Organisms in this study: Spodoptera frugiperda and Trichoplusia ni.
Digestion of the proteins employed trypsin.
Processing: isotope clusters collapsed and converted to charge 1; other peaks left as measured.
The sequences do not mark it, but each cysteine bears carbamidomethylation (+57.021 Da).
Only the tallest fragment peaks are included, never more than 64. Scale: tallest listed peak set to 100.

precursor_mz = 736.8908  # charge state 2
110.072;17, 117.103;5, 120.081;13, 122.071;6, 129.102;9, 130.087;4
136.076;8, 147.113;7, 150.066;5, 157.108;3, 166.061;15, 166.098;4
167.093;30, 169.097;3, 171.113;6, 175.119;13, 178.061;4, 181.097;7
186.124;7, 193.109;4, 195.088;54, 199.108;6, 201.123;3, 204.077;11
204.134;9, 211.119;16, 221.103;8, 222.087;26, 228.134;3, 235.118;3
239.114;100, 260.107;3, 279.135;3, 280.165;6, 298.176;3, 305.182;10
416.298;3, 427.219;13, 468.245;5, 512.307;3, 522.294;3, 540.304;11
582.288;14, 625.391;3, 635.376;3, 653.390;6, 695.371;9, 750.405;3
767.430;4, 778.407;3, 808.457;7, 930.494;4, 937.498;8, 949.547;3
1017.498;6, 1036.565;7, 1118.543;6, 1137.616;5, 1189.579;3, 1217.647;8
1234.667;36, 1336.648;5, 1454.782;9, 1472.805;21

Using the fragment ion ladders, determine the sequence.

The precursor ion (m/z 736.8908, charge 2+) has a neutral mass of 1471.767 Da.

Take water plus a proton (19.018) as the start and read the y series from the C-terminus:
y1 147.113: +128.095 = K
y2 204.134: +57.021 = G
y3 305.182: +101.048 = T
y4 468.245: +163.063 = Y
y5 582.288: +114.043 = N
y6 695.371: +113.083 = L/I
y7 808.457: +113.086 = L/I
y8 937.498: +129.041 = E
y9 1036.565: +99.067 = V
y10 1137.616: +101.051 = T
y11 1234.667: +97.051 = P
Step from the final y ion to the whole peptide (MH+): 238.11 = a gap, perhaps H + T

b series read N-terminus first; origin at a proton (1.007):
b2 239.114: +238.107 = a gap, perhaps H + T
b? 778.407: +539.293 = an unassigned stretch

From these steps alone: {238.107}PTVELLNYTGK. I and L are not distinguished.

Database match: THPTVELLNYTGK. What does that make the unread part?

238.107: TH, 238.107 by calculation
Its calculated mass is 1471.767 Da, and the precursor gives 1471.767.

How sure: secure
Annotated peaks:
* 110.072 = imm H
* 129.102 = y1-H2O
* 130.087 = y1-NH3
* 136.076 = imm Y
* 147.113 = y1
* 171.113 = internal-PT-CO
* 181.097 = internal-PT-H2O
* 186.124 = y2-H2O
* 199.108 = internal-PT
* 201.123 = internal-TV
* 204.134 = y2
* 211.119 = a2
* 221.103 = b2-H2O
* 228.134 = internal-LN
* 235.118 = internal-HP
* 239.114 = b2
* 280.165 = internal-PTV-H2O
* 298.176 = internal-PTV
* 305.182 = y3
* 427.219 = internal-PTVE
* 468.245 = y4
* 540.304 = internal-PTVEL
* 582.288 = y5
* 653.390 = internal-PTVELL
* 695.371 = y6
* 778.407 = b7
* 808.457 = y7
* 937.498 = y8
* 1036.565 = y9
* 1137.616 = y10
* 1217.647 = y11-NH3
* 1234.667 = y11